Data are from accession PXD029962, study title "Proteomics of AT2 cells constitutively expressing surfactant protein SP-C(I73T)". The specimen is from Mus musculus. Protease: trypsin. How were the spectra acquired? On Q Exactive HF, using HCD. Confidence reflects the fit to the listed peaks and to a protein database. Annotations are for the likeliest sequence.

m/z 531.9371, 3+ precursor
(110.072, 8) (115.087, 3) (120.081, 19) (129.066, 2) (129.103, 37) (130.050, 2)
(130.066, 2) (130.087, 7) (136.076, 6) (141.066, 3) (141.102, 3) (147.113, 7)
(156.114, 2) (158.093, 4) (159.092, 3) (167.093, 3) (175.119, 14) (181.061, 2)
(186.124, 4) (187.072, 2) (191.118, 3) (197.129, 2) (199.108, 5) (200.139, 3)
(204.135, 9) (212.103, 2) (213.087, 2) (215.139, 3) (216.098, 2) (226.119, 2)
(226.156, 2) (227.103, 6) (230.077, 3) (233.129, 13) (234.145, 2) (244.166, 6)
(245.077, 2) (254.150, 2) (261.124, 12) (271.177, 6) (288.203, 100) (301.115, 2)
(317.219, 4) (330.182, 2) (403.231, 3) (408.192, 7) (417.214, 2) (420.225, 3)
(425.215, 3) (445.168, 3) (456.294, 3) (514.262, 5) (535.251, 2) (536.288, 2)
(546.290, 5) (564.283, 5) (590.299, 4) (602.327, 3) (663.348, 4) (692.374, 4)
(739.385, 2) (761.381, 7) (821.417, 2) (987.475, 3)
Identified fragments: Imm-F 120.081; y(1)-H2O+ 129.103; y(1)-NH3+ 130.087; Imm-Y 136.076; y(1)+ 147.113; y(2)-H2O+ 186.124; b(2)+ 200.139; y(2)+ 204.135; y(3)+ 317.219; b(7)++ 417.214; y(5)+ 546.290; b(5)-NH3+ 590.299; y(7)+ 761.381; y(9)+ 987.475
Best candidate: AKPYFPESQNDIGK (high, 99%)
Chemical formula: C72H108N18O23 | Error: +3.8 ppm | Intensity explained: 29% | Protein: Ankyrin-3 (Ank3, G5E8K5) | Protein positions: 1848-1861 | Precursor neutral mass: 1592.789 Da